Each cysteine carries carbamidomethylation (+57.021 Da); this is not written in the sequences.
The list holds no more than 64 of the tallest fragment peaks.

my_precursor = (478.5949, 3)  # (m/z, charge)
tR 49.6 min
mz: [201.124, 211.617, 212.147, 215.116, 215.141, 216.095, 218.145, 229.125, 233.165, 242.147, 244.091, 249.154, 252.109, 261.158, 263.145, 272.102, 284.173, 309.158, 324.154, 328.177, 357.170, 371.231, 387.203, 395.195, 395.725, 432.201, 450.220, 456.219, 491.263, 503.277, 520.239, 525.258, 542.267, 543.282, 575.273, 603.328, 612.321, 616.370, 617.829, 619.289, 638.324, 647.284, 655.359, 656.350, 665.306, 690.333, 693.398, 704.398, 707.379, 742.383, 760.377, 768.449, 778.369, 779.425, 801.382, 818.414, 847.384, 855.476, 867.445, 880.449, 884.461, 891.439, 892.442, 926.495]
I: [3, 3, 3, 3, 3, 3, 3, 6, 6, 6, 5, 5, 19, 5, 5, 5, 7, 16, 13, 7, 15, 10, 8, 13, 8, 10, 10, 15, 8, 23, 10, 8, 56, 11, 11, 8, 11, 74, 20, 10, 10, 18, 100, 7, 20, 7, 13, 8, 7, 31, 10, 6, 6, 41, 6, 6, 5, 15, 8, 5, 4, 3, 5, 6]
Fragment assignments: b_6 2+ = 328.177, y_3-NH3 = 371.231, PPNF internal = 456.219, b_5-NH3 = 491.263, y_4 = 503.277, YIDQ internal = 520.239, y_5 = 616.370, y_10 2+ = 617.829, PPNFY internal = 619.289, b_6-NH3 = 638.324, b_6 = 655.359, y_6 = 779.425, b_7-NH3 = 801.382, b_7 = 818.414, y_7 = 926.495
Possible identities:
1) AKPPNFYIDQIK (90%)
Mods: none | Elemental formula: C68H104N16O18 | Monoisotopic mass: 1432.7715 Da | Matched intensity: 42% | Stretches of unproven order: A1-K2, P3-N5, D9-K12

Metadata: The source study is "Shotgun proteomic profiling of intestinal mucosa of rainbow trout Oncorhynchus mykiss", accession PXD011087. Sample source (organism): Oncorhynchus mykiss. Experimental condition: material: posterior intestinal mucosa; treatment: Yersinia ruckeri biotype 2 (A7959-11) bath exposure; time: 3 days post exposure; extract: FASP tryptic digest. The protease used was trypsin. The peptides were measured on TripleTOF 5600.